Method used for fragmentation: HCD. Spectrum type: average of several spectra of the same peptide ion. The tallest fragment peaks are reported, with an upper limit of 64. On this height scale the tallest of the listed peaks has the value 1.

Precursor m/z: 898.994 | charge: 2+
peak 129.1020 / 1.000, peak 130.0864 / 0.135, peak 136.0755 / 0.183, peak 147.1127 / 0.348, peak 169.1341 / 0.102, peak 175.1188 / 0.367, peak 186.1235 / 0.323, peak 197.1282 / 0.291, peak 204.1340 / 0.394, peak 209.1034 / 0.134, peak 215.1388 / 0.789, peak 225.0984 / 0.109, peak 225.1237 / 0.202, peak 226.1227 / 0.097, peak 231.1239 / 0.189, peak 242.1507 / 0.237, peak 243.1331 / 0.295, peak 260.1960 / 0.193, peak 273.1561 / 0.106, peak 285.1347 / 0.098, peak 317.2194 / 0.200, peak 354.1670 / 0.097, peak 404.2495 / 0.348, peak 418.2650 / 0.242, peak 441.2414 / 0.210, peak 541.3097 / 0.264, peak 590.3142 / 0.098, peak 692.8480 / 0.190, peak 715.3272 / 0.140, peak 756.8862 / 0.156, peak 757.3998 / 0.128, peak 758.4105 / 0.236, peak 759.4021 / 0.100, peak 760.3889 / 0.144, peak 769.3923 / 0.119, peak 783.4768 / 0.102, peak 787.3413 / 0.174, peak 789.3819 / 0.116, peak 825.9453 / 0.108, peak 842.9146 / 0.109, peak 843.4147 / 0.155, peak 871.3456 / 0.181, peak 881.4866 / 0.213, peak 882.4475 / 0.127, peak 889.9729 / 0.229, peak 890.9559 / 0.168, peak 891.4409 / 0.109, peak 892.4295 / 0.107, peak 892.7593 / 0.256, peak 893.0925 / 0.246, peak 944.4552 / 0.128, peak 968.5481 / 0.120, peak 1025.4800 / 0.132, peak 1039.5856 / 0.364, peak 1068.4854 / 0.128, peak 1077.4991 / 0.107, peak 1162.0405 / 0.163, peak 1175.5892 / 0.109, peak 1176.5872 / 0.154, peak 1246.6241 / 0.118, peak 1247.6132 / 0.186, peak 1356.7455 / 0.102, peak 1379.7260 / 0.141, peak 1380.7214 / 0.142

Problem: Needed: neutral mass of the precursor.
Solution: A neutral mass of 1795.973 Da follows from (m/z − 1.00728) × 2.

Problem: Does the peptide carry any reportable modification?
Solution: No, there is none to report.

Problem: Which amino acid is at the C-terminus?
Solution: Lysine (K)

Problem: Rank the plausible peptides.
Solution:
1) FHRPVIAFAPAGDGTLK (0.99)

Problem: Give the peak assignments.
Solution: y1 at 147.1127, y2 at 260.1960, y4 at 418.2650, y6 at 590.3142, y8 at 758.4105, y14 at 1356.7455, b2 at 285.1347, b3 at 441.2414, b8 at 968.5481, b9 at 1039.5856, b13 at 1379.7260, b15(2+) at 769.3923, b16(2+) at 825.9453, y1-18 at 129.1020, y1-17 at 130.0864, b15-18(2+) at 760.3889, precursor-18(2+) at 889.9729, internal PAG at 226.1227, y8 iso1 at 759.4021, b13 iso1 at 1380.7214

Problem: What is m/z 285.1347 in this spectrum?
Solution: mz=285.1347; ion=b2; description=the first 2 residues (FH), charge 1+

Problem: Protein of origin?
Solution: Single-stranded-DNA-specific exonuclease RecJ (recJ, P21893), residues 381 to 397.

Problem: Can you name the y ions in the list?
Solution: y1, y2, y4, y6, y8 and y14.

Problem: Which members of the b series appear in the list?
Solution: b2, b3, b8, b9, b13, b15 and b16.